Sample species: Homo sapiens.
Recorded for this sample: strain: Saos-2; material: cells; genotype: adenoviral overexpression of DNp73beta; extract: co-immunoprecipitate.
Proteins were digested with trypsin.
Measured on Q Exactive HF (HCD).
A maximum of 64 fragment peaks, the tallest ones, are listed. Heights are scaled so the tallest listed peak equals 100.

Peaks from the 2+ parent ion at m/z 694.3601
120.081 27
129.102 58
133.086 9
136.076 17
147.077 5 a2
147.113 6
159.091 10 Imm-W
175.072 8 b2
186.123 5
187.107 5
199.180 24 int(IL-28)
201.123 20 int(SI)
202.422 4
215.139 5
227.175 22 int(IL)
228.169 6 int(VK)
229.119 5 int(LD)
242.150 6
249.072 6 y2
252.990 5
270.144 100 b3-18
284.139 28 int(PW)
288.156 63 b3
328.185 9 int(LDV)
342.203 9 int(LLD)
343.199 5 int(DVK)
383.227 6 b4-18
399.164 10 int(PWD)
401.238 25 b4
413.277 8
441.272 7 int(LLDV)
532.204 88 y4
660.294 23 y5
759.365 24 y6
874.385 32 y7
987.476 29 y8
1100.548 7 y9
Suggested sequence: SSILLDVKPWDD (confidence 0.99)
Chemical formula: C63H98N14O21 | Error: +1.8 ppm | Explained intensity: 79% | Bonds covered: 8 of 11 | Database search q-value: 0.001 | Neutral mass: 1386.706 Da | Peptide ends: one end was not made by the enzyme